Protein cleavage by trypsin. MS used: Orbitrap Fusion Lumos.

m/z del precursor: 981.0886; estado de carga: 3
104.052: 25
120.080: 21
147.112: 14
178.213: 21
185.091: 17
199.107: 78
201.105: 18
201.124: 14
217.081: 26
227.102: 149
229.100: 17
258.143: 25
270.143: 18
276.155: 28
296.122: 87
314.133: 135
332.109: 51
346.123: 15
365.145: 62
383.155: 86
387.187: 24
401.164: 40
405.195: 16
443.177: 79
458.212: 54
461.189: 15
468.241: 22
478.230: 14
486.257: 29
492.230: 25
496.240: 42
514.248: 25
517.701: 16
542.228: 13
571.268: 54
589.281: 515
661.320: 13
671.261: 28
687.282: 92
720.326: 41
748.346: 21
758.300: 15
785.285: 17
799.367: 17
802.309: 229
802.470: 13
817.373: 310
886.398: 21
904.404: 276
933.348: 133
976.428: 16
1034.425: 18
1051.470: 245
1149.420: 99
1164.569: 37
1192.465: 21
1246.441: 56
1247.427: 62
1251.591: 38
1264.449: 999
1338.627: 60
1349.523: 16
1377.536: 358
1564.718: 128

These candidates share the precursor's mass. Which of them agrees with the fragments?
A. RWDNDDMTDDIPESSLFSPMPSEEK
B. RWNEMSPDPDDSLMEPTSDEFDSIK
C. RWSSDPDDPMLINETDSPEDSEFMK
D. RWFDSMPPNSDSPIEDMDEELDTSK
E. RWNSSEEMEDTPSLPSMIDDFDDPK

Chosen: A (RWDNDDMTDDIPESSLFSPMPSEEK).

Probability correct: 0.99
Peaks accounted for:
imm(M): 104.052
imm(F): 120.080
y1: 147.112
int. SP: 185.091
int. PE-CO: 199.107
int. PM-CO: 201.105
int. SL: 201.124
int. TD: 217.081
int. PE: 227.102
int. PM: 229.100
y2-H2O: 258.143
y2: 276.155
int. PES-H2O: 296.122
int. PES: 314.133
int. TDD: 332.109
int. SEE: 346.123
y3-H2O: 387.187
int. PESS: 401.164
y3: 405.195
int. PSEE: 443.177
b3: 458.212
y4: 492.230
int. PESSL: 514.248
b8²⁺: 517.701
int. PMPSE: 542.228
y5-H2O: 571.268
y5: 589.281
int. PESSLF: 661.320
b5: 687.282
y6: 720.326
b6-NH3: 785.285
y7-H2O: 799.367
b6: 802.309
y7: 817.373
y8-H2O: 886.398
y8: 904.404
b7: 933.348
y9: 1051.470
b9: 1149.420
y10: 1164.569
b10-H2O: 1246.441
b10-NH3: 1247.427
y11: 1251.591
b10: 1264.449
y12: 1338.627
b11: 1377.536
y14: 1564.718